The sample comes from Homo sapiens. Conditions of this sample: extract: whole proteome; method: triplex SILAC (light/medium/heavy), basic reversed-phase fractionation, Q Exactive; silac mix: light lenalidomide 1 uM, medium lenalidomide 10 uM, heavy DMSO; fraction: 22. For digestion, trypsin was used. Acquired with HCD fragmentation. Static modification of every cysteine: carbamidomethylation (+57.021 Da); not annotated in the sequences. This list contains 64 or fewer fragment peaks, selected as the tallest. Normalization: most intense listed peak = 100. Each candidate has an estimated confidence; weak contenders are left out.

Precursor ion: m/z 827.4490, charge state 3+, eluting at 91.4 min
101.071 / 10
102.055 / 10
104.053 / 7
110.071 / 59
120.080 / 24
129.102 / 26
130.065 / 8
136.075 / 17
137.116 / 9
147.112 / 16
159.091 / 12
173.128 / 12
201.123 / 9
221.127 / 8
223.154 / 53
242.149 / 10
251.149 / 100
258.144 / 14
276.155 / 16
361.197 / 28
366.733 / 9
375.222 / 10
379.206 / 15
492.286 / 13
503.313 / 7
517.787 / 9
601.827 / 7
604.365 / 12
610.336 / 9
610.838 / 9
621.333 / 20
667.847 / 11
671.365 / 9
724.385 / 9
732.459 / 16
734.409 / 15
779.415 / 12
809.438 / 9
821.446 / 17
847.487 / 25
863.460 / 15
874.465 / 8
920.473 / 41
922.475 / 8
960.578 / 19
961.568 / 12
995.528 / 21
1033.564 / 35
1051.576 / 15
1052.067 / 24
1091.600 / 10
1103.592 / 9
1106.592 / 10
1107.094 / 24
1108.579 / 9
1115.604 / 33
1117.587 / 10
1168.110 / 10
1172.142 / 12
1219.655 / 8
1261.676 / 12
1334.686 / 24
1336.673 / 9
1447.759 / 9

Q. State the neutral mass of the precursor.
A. 2479.325 Da. Working: subtract the proton mass 1.00728 from the m/z, then multiply by 3.

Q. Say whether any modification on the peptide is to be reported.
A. No, nothing to report.

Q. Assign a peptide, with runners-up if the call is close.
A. HLQIEIEGLIDQMIDKTKVEK
Estimated confidence: 0.99

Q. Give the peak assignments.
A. b(2) 251.149, Imm-H 110.071, a(2) 223.154, b(8) 920.473, b(9) 1033.564, y(19)++ 1115.604, b(3)-H2O 361.197, y(1)-H2O 129.102, y(7) 847.487, y(11) 1334.686, y(19)-NH3++ 1107.094, b(5) 621.333, y(8) 960.578, parent-H2O+++ 821.446, y(2) 276.155, y(1) 147.112, y(6) 732.459, y(18)++ 1051.576, b(3) 379.206, b(6) 734.409, b(7) 863.460, y(2)-H2O 258.144, b(4) 492.286, y(5) 604.365, b(11) 1261.676, y(20)++ 1172.142, y(11)++ 667.847, y(19)-H2O++ 1106.592, int(LQ) 242.149, Imm-Q 101.071, y(9) 1091.600, y(3) 375.222, Imm-E 102.055, y(12)++ 724.385, y(10)++ 13C 610.838, y(14)++ 809.438, y(6)++ 366.733, y(12) 1447.759, y(10)++ 610.336, y(10) 1219.655, y(4) 503.313, Imm-M 104.053, y(10)-NH3++ 601.827

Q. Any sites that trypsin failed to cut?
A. 2 skipped, after K16 and K18.

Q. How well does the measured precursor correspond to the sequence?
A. Using the theoretical m/z of 827.4525, one obtains an error of -4.2 ppm.

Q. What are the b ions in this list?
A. b2, b3, b4, b5, b6, b7, b8, b9 and b11.

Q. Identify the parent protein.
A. Protein diaphanous homolog 1 (DIAPH1, O60610), residues 456 to 476.